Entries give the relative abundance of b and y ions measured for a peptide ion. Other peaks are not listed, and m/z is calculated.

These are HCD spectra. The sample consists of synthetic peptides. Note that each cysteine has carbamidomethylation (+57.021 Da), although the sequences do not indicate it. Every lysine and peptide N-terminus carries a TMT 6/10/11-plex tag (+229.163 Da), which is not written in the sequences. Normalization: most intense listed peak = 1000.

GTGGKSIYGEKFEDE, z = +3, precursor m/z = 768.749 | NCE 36
(263.087 91) y2 | (287.192 424) b1 | (388.239 242) b2 |
(430.274 394) b5^2+ | (445.261 455) b3 | (473.790 848) b6^2+ |
(502.282 151) b4 | (530.332 1000) b7^2+ | (611.863 606) b8^2+ |
(640.374 273) b9^2+ | (704.895 606) b10^2+ | (896.456 394) y5 |
(946.572 121) b6 | (959.004 151) y13^2+ | (1009.528 242) y14^2+ |
(1082.520 455) y7 | (1245.584 273) y8

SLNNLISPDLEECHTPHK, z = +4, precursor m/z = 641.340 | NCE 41
(257.171 50) y2^2+ | (305.697 30) y3^2+ | (317.202 110) b1 |
(356.221 20) y4^2+ | (376.276 360) y1 | (424.751 20) y5^2+ |
(430.286 140) b2 | (504.766 20) y6^2+ | (513.335 190) y2 |
(544.329 380) b3 | (569.287 20) y7^2+ | (610.387 680) y3 |
(633.809 20) y8^2+ | (658.372 1000) b4 | (690.351 40) y9^2+ |
(711.435 100) y4 | (747.864 30) y10^2+ | (771.456 330) b5 |
(796.390 50) y11^2+ | (839.906 40) y12^2+ | (848.494 40) y5 |
(884.540 40) b6 | (971.572 10) b7 | (1008.525 10) y6 |
(1137.567 10) y7

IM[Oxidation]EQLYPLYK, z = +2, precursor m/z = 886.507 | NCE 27
(343.254 430) b1 | (376.276 460) y1 | (490.290 110) b2 |
(539.339 260) y2 | (619.332 160) b3 | (652.423 30) y3 |
(747.391 140) b4 | (749.476 1000) y4 | (860.475 250) b5 |
(912.539 290) y5 | (1023.538 310) b6 | (1025.623 80) y6 |
(1153.682 70) y7 | (1233.675 40) b8 | (1282.724 40) y8 |
(1396.738 40) b9 | (1429.760 50) y9

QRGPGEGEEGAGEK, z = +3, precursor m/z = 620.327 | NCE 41
(257.669 150) b2^2+ | (358.229 120) b1 | (376.276 920) y1 |
(427.738 460) b6^2+ | (456.248 130) b7^2+ | (505.318 290) y2 |
(514.330 160) b2 | (520.770 700) b8^2+ | (562.340 1000) y3 |
(585.291 520) b9^2+ | (613.802 620) b10^2+ | (633.377 330) y4 |
(649.320 170) b11^2+ | (677.831 230) b12^2+ | (690.398 840) y5 |
(742.352 320) b13^2+ | (751.376 280) y13^2+ | (819.441 350) y6 |
(854.468 230) b6 | (1005.505 150) y8

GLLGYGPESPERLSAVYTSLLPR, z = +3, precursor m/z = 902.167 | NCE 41
(175.119 560) y1 | (272.172 850) y2 | (287.192 820) b1 |
(385.256 170) y3 | (400.276 1000) b2 | (498.340 130) y4 |
(513.360 600) b3 | (570.381 810) b4 | (585.372 90) y5 |
(686.420 100) y6 | (688.406 190) y12^2+ | (733.445 560) b5 |
(790.466 750) b6 | (801.454 80) y14^2+ | (843.457 170) b14^2+ |
(844.970 340) y15^2+ | (849.483 310) y7 | (878.975 410) b15^2+ |
(928.509 400) b16^2+ | (948.551 210) y8 | (986.529 70) y18^2+ |
(1010.041 240) b17^2+ | (1016.561 310) b8 | (1019.588 120) y9 |
(1060.565 140) b18^2+ | (1096.571 210) y20^2+ | (1103.593 210) b9 |
(1104.081 160) b19^2+ | (1106.620 380) y10 | (1153.113 100) y21^2+ |
(1160.623 90) b20^2+ | (1219.704 190) y11

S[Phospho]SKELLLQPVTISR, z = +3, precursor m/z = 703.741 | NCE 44
(175.119 1000) y1 | (262.151 210) y2 | (336.706 40) y6^2+ |
(375.235 140) y3 | (397.169 120) b1 | (421.233 50) b3^2+ |
(476.283 310) y4 | (485.754 270) b4^2+ | (542.296 300) b5^2+ |
(575.351 150) y5 | (598.838 280) b6^2+ | (655.380 270) b7^2+ |
(672.404 890) y6 | (719.410 60) b8^2+ | (800.462 260) y7 |
(913.547 390) y8 | (1026.631 170) y9 | (1139.715 120) y10 |
(1268.757 70) y11

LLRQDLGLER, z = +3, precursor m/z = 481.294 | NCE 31
(175.119 490) y1 | (304.162 40) y2 | (306.723 200) b3^2+ |
(343.254 100) b1 | (370.753 40) b4^2+ | (417.246 60) y3 |
(428.266 1000) b5^2+ | (456.338 140) b2 | (474.267 400) y4 |
(484.808 60) b6^2+ | (493.773 20) y8^2+ | (513.319 240) b7^2+ |
(550.315 50) y9^2+ | (569.861 350) b8^2+ | (587.351 620) y5 |
(612.439 30) b3 | (634.382 670) b9^2+ | (702.378 120) y6 |
(830.437 110) y7 | (1025.630 30) b7

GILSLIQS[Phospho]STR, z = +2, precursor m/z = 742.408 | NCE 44
(175.119 870) y1 | (276.167 120) y2 | (287.192 710) b1 |
(363.199 140) y3 | (400.276 570) b2 | (513.360 430) b3 |
(600.392 1000) b4 | (713.476 680) b5 | (826.560 210) b6 |
(954.619 60) b7

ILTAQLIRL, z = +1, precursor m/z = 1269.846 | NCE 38
(288.203 90) y2 | (343.254 550) b1 | (401.287 80) y3 |
(456.338 470) b2 | (514.371 30) y4 | (557.386 550) b3 |
(628.423 480) b4 | (642.430 30) y5 | (713.467 90) y6 |
(756.482 1000) b5 | (814.515 40) y7 | (869.566 670) b6 |
(927.599 60) y8 | (982.650 300) b7 | (1138.751 120) b8

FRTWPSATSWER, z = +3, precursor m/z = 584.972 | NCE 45
(175.119 1000) y1 | (267.173 160) b2^2+ | (304.162 50) y2 |
(317.697 40) b3^2+ | (377.239 220) b1 | (410.737 30) b4^2+ |
(459.263 30) b5^2+ | (490.241 60) y3 | (502.779 100) b6^2+ |
(533.340 40) b2 | (538.298 70) b7^2+ | (577.273 100) y4 |
(588.822 50) b8^2+ | (632.338 20) b9^2+ | (678.321 100) y5 |
(688.839 20) y11^2+ | (749.358 120) y6 | (820.467 30) b4 |
(836.390 220) y7 | (933.442 280) y8 | (1004.552 40) b6 |
(1075.589 20) b7 | (1119.522 50) y9 | (1220.569 30) y10